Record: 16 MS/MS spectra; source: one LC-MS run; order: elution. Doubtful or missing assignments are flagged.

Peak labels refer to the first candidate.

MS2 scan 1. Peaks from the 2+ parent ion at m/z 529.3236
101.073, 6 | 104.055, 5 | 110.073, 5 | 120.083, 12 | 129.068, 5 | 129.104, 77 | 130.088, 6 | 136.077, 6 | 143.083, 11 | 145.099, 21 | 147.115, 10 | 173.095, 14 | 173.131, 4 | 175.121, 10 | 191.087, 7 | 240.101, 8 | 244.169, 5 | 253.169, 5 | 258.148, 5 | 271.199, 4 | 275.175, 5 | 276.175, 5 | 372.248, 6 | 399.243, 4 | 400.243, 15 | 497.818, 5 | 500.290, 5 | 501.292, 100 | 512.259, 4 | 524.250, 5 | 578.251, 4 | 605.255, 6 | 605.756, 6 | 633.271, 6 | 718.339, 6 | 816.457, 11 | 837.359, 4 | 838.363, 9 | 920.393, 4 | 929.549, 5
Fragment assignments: 130.09 (y1-NH3), 147.12 (y1), 258.15 (y2-NH3), 275.18 (y2), 816.46 (y7)
Suggested sequence: KLAEIVEQK - probable, 90%
Residues whose order the peaks leave open: K1-L2, A3-E7

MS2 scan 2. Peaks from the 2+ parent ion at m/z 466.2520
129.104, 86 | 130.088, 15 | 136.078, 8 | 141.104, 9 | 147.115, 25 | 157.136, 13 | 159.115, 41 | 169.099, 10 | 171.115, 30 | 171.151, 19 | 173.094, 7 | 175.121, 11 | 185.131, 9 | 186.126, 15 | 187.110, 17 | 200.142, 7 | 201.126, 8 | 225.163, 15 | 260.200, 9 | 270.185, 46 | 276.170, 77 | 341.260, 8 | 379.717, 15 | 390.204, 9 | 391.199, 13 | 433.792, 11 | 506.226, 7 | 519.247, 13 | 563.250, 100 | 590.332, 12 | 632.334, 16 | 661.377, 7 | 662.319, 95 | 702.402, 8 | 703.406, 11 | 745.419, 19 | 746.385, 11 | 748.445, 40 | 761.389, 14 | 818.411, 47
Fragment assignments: 171.12 (b2), 175.12 (y1), 270.19 (b3), 276.17 (y2), 391.20 (y3), 506.23 (y4), 563.25 (y5), 662.32 (y6), 761.39 (y7), 818.41 (y8)
Suggested sequence: LGVVGDDTR - secure, 99%
Residues whose order the peaks leave open: none

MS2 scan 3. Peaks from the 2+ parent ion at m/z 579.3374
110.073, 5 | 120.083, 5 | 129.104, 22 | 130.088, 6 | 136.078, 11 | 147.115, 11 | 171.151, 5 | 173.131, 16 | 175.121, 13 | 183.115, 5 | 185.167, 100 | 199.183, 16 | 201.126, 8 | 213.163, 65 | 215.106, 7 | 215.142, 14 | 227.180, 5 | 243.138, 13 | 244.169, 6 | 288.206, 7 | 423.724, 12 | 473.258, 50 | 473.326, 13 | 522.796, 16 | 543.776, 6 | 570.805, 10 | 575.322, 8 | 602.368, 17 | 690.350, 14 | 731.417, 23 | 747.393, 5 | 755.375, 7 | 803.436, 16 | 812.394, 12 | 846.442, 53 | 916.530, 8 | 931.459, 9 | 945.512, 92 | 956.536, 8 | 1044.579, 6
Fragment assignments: 175.12 (y1), 185.17 (a2), 213.16 (b2), 215.11 (int. VD), 288.21 (y2), 423.72 (y7++), 473.26 (y8++), 473.33 (y4), 522.80 (y9++), 602.37 (y5), 731.42 (y6), 846.44 (y7), 945.51 (y8), 1044.58 (y9)
Suggested sequence: LVVDEEGKLR - secure, 99%
Residues whose order the peaks leave open: G7-K8

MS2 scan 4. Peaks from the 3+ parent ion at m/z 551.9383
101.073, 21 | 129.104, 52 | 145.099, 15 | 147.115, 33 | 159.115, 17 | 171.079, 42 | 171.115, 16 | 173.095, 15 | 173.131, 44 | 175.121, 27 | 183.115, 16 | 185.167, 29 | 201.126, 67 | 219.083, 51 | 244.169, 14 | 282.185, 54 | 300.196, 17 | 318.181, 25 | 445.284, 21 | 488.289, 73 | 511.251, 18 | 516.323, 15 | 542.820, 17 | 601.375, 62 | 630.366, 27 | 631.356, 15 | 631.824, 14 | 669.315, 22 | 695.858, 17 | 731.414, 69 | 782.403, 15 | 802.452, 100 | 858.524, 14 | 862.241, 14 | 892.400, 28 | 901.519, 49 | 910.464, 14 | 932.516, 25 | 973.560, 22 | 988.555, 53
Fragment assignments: 175.12 (y1), 219.08 (a2), 511.25 (y8-NH3++), 631.82 (y10-NH3++), 669.32 (y5), 695.86 (y11-NH3++), 782.40 (y6), 910.46 (y7)
Suggested sequence: DMQQIQQLNENHR - probable, 90%
Residues whose order the peaks leave open: D1-Q6, N9-H12

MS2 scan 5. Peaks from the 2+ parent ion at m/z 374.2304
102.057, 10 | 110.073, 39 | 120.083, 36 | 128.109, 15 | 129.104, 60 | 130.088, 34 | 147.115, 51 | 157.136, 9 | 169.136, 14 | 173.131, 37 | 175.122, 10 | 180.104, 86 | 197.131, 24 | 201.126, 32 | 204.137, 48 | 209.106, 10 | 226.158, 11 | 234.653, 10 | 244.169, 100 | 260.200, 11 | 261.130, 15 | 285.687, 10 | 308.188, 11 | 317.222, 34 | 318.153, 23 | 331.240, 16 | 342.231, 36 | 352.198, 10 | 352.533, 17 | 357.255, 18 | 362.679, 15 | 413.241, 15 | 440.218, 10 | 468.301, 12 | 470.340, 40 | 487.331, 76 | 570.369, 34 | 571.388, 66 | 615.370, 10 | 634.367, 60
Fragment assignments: 129.10 (y1-H2O), 130.09 (y1-NH3), 147.12 (y1), 197.13 (b2-CH4SO), 204.14 (y2), 244.17 (y5++), 261.13 (b2), 317.22 (y3), 318.15 (b3), 342.23 (prec-CH4SO++), 487.33 (y5), 570.37 (y6-CH4SO), 634.37 (y6)
Suggested sequence: LM[Oxidation]GLLGK - secure, 99%
Residues whose order the peaks leave open: none

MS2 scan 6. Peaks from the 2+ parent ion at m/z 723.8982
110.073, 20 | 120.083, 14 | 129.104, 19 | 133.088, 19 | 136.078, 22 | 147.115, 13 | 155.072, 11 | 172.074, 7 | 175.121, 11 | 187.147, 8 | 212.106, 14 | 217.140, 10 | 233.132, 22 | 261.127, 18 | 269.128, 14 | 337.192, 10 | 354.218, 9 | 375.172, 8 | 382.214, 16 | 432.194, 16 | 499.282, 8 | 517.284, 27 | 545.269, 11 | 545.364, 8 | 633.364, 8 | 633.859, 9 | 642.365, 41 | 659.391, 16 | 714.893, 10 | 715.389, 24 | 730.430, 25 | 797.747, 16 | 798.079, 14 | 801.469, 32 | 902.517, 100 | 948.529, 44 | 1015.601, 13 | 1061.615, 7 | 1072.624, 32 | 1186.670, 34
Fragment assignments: 136.08 (Imm-Y), 172.07 (int. NG), 175.12 (y1), 212.11 (int. PN), 233.13 (a2), 261.13 (b2), 269.13 (int. PNG), 375.17 (b3), 382.21 (int. PNGI), 432.19 (b4), 633.36 (y13-H2O++), 642.37 (y13++), 659.39 (y6), 714.89 (prec-H2O++), 715.39 (prec-NH3++), 730.43 (y7), 801.47 (y8), 902.52 (y9), 1015.60 (y10), 1072.62 (y11), 1186.67 (y12)
Suggested sequence: YPNGITAANGLTVR - secure, 99%
Residues whose order the peaks leave open: N9-V13

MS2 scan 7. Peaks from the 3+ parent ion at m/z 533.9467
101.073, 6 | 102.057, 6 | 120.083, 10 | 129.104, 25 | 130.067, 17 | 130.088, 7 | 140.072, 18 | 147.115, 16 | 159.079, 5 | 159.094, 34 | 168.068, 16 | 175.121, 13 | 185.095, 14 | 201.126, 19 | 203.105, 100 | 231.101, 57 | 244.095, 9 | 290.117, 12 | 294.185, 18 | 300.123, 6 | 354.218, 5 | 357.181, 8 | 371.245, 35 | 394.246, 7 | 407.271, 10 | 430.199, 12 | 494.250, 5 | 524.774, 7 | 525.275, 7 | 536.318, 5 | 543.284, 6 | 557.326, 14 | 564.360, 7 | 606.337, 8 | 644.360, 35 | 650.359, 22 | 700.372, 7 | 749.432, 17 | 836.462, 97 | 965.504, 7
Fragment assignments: 101.07 (Imm-Q), 159.09 (Imm-W), 175.12 (y1), 354.22 (y3-NH3), 371.25 (y3), 557.33 (y4), 644.36 (y5)
Suggested sequence: LKNDQNGWSWPVR - probable, 90%
Residues whose order the peaks leave open: L1-W8, P11-V12
Likely interfering peptide: TESVNELFK, charge 2, m/z 533.78; its peaks: 147.12 (y1), 231.10 (b2), 294.19 (y2), 407.27 (y3), 536.32 (y4), 650.36 (y5), 749.43 (y6), 836.46 (y7), 965.50 (y8)

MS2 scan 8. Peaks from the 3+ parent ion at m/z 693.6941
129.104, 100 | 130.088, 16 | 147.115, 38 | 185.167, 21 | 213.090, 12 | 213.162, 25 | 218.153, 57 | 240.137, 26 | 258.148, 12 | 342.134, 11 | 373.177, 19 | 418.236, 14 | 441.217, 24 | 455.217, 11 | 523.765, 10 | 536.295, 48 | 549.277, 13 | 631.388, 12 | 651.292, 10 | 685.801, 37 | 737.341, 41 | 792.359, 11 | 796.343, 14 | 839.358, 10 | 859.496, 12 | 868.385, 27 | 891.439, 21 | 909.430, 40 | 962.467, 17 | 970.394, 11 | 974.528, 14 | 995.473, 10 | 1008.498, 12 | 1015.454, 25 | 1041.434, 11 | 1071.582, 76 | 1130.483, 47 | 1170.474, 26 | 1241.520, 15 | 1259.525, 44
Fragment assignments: 129.10 (y1-H2O), 130.09 (y1-NH3), 147.12 (y1), 342.13 (int. PDE), 455.22 (b8++), 536.30 (y10++), 631.39 (y6), 796.34 (b7), 859.50 (y8), 909.43 (b8), 974.53 (y9), 1008.50 (b9), 1071.58 (y10)
Suggested sequence: AYM[Oxidation]DKGNLVPDEVTNGIVK - probable, 90%
Residues whose order the peaks leave open: A1-N7, E12-V13, T14-V18
Likely interfering peptide: KEDFMGMMAEAK, charge 2, m/z 694.32; its peaks: 218.15 (y2), 258.15 (b2), 373.18 (b3), 418.24 (y4), 549.28 (y5), 651.29 (b5), 737.34 (y7), 839.36 (b7), 868.39 (y8), 970.39 (b8), 1015.45 (y9), 1041.43 (b9), 1130.48 (y10), 1170.47 (b10), 1241.52 (b11), 1259.53 (y11)

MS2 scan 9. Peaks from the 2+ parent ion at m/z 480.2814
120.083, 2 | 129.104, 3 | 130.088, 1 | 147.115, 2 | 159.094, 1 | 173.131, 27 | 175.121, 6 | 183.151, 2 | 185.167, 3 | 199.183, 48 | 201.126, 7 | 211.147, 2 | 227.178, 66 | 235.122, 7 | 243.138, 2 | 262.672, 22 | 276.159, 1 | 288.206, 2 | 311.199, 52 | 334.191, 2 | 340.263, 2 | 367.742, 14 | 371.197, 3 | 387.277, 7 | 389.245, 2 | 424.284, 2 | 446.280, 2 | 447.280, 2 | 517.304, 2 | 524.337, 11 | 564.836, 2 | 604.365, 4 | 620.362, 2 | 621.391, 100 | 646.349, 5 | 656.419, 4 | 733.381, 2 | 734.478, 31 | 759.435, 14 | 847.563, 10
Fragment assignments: 129.10 (y1-H2O), 130.09 (y1-NH3), 147.12 (y1), 173.13 (a2), 201.13 (b2), 276.16 (y2), 389.25 (y3), 517.30 (y4), 646.35 (y5), 759.44 (y6)
Suggested sequence: SLLEQLEK - probable, 90%
Residues whose order the peaks leave open: S1-L2

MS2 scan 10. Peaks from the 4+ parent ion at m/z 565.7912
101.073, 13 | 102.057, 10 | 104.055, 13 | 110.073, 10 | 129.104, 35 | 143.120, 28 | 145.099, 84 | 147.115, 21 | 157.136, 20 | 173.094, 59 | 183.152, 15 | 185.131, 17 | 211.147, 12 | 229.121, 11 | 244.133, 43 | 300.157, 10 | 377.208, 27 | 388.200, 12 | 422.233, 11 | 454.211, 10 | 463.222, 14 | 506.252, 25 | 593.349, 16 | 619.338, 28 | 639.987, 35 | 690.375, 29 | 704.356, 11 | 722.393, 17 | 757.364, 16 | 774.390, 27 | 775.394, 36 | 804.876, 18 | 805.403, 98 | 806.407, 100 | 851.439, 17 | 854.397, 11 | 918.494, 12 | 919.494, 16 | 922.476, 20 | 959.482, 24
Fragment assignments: 102.06 (Imm-E), 104.06 (Imm-M), 110.07 (Imm-H), 129.10 (y1-H2O), 145.10 (a2), 147.12 (y1), 173.09 (b2), 244.13 (b3), 593.35 (y5), 639.99 (y17+++), 722.39 (y6), 804.88 (y14++), 851.44 (y7), 922.48 (y8), 959.48 (y17++)
Suggested sequence: TAAVPIVHMMDTAAEEGNFKK - secure, 99%
Residues whose order the peaks leave open: T1-A2, P5-V7, H8-A13, G17-K20
Likely interfering peptide: SKEMLNALDALETEK, charge 3, m/z 564.63; its peaks: 377.21 (y3), 506.25 (y4), 619.34 (y5), 690.38 (y6), 774.39 (b7), 805.40 (y7), 918.49 (y8)

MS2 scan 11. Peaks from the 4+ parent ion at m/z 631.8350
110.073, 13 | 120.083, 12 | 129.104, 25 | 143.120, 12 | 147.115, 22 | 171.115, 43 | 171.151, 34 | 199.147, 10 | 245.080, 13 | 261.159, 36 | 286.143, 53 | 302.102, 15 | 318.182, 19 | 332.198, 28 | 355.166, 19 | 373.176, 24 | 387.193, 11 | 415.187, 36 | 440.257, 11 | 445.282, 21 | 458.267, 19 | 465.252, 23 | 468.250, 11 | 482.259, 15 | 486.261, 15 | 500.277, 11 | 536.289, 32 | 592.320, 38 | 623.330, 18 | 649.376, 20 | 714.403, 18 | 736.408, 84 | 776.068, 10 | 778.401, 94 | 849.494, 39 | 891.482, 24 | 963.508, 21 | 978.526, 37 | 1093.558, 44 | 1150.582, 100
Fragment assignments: 110.07 (Imm-H), 120.08 (Imm-F), 129.10 (y1-H2O), 147.12 (y1), 171.15 (a2), 199.15 (b2), 536.29 (b9++), 592.32 (b15+++), 776.07 (y19+++)
Suggested sequence: VVPIHYNTFPLIHQDPEEFTK - uncertain, 60%
Likely interfering peptide: IGDELSIAFGNK, charge 2, m/z 632.34; its peaks: 171.12 (b2), 261.16 (y2), 286.14 (b3), 318.18 (y3), 415.19 (b4), 465.25 (y4), 649.38 (y6), 736.41 (y7), 849.49 (y8), 1150.58 (y11)

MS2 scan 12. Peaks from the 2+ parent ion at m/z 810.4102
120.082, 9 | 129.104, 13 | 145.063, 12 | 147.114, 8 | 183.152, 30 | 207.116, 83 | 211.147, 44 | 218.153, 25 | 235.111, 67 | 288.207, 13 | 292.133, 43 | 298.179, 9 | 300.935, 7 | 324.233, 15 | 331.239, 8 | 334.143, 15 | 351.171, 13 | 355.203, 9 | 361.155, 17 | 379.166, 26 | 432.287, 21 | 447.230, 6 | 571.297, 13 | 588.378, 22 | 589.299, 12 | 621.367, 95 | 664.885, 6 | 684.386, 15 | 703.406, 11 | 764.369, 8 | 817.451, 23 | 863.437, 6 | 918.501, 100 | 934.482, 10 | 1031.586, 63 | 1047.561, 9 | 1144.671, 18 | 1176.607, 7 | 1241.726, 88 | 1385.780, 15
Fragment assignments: 288.21 (y2), 764.37 (y6), 863.44 (y7), 934.48 (y8), 1047.56 (y9), 1176.61 (y10)
Suggested sequence: DAEKELAVMETDLR - probable, 90%
Residues whose order the peaks leave open: D1-K4, M9-D12, L13-R14

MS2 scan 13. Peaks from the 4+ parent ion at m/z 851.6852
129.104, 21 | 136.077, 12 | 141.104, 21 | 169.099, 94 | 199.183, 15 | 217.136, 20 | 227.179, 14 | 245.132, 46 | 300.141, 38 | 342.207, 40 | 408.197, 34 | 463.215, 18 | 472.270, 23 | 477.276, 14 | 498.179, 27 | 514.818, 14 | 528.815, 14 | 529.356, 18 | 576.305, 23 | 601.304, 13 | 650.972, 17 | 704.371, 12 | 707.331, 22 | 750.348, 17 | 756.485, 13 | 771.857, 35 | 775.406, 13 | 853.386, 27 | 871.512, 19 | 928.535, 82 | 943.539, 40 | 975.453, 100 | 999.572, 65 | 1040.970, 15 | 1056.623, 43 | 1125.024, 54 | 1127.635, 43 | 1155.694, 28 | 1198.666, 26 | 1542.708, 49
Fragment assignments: 129.10 (y1-H2O), 136.08 (Imm-Y), 300.14 (int. PAM), 408.20 (int. PFY), 472.27 (b8++), 528.82 (b9++), 601.30 (y4), 707.33 (int. PAMPFY), 750.35 (y18+++), 771.86 (y12++), 853.39 (y13++), 943.54 (b8), 975.45 (y15++), 1040.97 (y16++), 1056.62 (b9), 1125.02 (y18++), 1155.69 (b10), 1542.71 (y12)
Suggested sequence: FKQPIVTEIVPAMPFYPAETYHQDYYQK - probable, 90%
Residues whose order the peaks leave open: F1-E8, P11-A12, P14-F15, P17-D24, Y25-K28
Likely interfering peptide: LLDYAQAGDNIGALLR, charge 2, m/z 851.97; its peaks: 227.18 (b2), 342.21 (b3), 529.36 (y5), 704.37 (b6), 756.49 (y7), 775.41 (b7), 871.51 (y8), 928.54 (y9), 999.57 (y10), 1127.64 (y11), 1198.67 (y12)

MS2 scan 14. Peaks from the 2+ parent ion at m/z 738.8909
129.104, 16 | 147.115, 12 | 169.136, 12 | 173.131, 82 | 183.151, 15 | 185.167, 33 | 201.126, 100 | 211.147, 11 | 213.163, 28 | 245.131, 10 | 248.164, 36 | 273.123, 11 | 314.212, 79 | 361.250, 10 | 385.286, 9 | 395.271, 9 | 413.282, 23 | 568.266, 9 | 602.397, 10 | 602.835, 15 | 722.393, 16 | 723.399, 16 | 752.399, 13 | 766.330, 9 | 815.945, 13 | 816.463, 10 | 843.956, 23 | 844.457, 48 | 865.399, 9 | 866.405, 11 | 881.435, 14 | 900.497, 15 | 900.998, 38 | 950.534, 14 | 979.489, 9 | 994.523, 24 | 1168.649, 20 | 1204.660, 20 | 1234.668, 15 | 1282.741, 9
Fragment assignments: 129.10 (y1-H2O), 147.12 (y1), 245.13 (a3), 273.12 (b3), 568.27 (y4), 602.84 (y10++), 752.40 (y6), 881.44 (y7), 994.52 (y8), 1204.66 (y10)
Suggested sequence: TGNPILEAIYEEK - probable, 90%
Residues whose order the peaks leave open: T1-N3, P4-I5, A8-I9, Y10-E12

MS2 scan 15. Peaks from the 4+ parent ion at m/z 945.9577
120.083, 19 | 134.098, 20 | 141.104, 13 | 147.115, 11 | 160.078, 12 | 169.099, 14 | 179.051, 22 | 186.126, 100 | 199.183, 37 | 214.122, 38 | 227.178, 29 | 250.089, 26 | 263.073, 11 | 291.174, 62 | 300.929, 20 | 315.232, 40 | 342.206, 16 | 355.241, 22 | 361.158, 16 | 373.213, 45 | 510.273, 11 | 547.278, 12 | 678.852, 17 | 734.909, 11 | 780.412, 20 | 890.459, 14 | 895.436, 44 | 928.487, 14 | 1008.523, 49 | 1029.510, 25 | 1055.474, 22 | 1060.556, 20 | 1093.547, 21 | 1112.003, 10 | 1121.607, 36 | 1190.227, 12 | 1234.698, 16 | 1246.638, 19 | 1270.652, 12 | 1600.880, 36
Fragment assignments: 120.08 (Imm-F), 147.12 (y1), 186.13 (a2), 199.18 (int. LL-CO), 214.12 (b2), 227.18 (int. LL), 263.07 (int. M[Oxidation]D), 342.21 (int. LLD), 361.16 (b3), 373.21 (y3), 510.27 (y4), 780.41 (y7), 895.44 (y8), 1008.52 (y9), 1121.61 (y10), 1234.70 (y11)
Suggested sequence: NVM[Oxidation]DGYFDNSGYHLNVNVFTNELLLDAQAHPEK - probable, 90%
Residues whose order the peaks leave open: N1-V2, D4-E22, A27-A29, P31-E32

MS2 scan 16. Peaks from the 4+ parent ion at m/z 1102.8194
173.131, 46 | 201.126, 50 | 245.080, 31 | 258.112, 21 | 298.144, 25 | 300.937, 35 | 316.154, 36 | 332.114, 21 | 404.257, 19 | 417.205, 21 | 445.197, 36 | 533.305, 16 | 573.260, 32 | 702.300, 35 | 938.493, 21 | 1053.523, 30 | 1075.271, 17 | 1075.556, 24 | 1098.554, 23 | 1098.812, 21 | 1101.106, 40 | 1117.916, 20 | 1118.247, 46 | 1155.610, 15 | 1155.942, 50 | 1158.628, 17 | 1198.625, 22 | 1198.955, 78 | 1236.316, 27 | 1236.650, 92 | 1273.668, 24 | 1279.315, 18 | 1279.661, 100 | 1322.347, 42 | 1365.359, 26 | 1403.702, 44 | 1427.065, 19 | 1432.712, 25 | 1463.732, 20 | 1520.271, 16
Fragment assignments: 173.13 (a2), 201.13 (b2), 245.08 (int. DE), 258.11 (int. EQ), 298.14 (b3-H2O), 316.15 (b3), 332.11 (int. SDE), 404.26 (y4), 417.21 (a4), 445.20 (b4), 533.31 (y5), 573.26 (b5), 702.30 (b6), 938.49 (y8), 1053.52 (y9), 1098.55 (prec-NH3++++), 1098.81 (prec-NH3++++ 13C), 1101.11 (y21++), 1117.92 (y31+++), 1118.25 (y31+++ 13C), 1155.61 (y32+++), 1155.94 (y32+++ 13C), 1158.63 (y22++), 1198.63 (y33+++), 1198.96 (y33+++ 13C), 1236.32 (y34+++), 1236.65 (y34+++ 13C), 1463.73 (y14-NH3)
Suggested sequence: LSDEQELEIEALLDHEIDDLPRPSAVGLGTVDEYLEGSLK - probable, 90%
Residues whose order the peaks leave open: L1-S2, E10-D18, L20-V31, E33-L35, G37-K40

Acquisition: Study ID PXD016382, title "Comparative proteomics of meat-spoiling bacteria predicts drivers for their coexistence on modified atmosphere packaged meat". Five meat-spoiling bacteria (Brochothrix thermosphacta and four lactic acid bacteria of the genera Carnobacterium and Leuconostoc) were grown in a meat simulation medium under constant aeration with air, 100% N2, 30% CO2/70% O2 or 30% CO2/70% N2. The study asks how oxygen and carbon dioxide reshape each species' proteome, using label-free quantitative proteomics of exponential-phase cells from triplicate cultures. Experimental condition: material: bacterial cells; medium: meat simulation medium; time: exponential growth phase. Protease used: trypsin. The instrument was Q Exactive HF-X, and the fragmentation method was HCD.